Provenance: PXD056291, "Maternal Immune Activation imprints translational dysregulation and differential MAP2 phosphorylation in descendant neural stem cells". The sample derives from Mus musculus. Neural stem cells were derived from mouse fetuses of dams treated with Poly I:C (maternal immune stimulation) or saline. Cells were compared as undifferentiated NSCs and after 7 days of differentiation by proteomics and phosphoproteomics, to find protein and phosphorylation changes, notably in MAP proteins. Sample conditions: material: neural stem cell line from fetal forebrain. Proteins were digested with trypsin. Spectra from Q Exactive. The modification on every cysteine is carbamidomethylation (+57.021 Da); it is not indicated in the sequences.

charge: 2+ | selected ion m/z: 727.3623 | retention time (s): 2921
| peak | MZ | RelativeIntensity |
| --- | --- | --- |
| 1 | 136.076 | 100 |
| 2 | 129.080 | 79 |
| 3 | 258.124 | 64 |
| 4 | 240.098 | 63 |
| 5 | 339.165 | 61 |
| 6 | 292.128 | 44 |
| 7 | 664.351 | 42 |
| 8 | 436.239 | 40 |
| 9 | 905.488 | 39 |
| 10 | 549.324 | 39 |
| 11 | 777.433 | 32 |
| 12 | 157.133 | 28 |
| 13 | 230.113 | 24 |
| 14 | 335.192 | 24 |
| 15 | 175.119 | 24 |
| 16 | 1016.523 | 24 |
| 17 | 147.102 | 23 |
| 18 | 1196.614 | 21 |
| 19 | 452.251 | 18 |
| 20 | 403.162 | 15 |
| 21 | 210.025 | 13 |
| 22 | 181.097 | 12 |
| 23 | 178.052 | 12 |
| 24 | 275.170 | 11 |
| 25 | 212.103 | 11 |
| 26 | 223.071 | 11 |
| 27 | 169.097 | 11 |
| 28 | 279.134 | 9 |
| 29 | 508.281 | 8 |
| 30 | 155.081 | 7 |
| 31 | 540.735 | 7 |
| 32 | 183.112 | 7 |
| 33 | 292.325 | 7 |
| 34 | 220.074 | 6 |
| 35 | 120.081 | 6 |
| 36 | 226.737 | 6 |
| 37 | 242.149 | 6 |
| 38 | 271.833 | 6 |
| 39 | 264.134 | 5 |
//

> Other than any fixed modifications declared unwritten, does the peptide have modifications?
No.

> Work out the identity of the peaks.
ion	m/z
immonium Y	136.08
a2+	230.11
b2-H2O+	240.10
QL internal	242.15
QY-CO internal	264.13
QY internal	292.13
y3+	335.19
b3-H2O+	403.16
y4+	436.24
y5+	549.32
y6+	664.35
y7+	777.43
y8+	905.49
y9-NH3+	1016.52
y10+	1196.61

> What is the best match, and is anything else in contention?
EQYQQLDITSTK (confidence 99%)

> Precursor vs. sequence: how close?
The calculated m/z equals 727.3621; accordingly, the error equals +0.3 ppm.

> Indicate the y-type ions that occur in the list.
y3, y4, y5, y6, y7, y8 and y10.

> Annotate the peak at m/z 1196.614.
m/z 1196.614 is labelled y10+, which refers to the last 10 residues (YQQLDITSTK), charge 1+.

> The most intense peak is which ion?
mz=136.076; ion=immonium Y; description=the immonium ion of tyrosine